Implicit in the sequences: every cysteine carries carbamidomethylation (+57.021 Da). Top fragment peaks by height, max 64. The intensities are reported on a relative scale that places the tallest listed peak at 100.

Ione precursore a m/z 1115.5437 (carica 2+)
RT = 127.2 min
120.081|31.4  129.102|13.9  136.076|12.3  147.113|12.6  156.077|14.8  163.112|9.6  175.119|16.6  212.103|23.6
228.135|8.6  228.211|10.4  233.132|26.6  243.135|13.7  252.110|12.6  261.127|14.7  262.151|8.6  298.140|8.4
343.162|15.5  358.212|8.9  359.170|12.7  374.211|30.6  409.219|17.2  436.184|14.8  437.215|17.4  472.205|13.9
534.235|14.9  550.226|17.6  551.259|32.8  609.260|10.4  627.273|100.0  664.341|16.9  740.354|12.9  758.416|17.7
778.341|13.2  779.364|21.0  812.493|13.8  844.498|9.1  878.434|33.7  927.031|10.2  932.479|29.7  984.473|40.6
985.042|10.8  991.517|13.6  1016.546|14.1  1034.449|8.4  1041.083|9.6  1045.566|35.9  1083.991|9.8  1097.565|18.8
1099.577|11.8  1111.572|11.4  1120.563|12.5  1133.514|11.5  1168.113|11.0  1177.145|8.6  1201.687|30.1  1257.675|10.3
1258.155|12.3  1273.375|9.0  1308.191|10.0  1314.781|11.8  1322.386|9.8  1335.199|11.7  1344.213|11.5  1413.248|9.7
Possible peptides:
- M[Oxidation]IICLEEEVLPFIPSASEH - 0.99
Elemental formula: C99H156N22O32S2 | Intensity explained: 35% | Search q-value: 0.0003 | Neutral mass: 2229.073 Da | Specificity: one end was not made by the enzyme
Fragment annotation:
- F immonium, 120.08
- y1, 156.08
- a2, 233.13
- b2, 261.13
- PSAS internal, 343.16
- LPF internal, 358.21
- b3, 374.21
- PSASE internal, 472.21
- b4, 534.24
- y6-H2O, 609.26
- y6, 627.27
- y7, 740.35
- y9, 984.47
- b8, 1034.45
- y10, 1097.57
- b9, 1133.51

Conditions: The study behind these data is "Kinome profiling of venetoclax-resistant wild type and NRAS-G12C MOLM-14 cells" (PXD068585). Origin (species): Homo sapiens. Conditions of this sample: strain: MOLM-14; material: cells; genotype: NRAS G12C; extract: multiplexed kinase inhibitor bead enrichment. Proteolysis: trypsin. MS2 spectra: HCD, acquired on Q Exactive HF.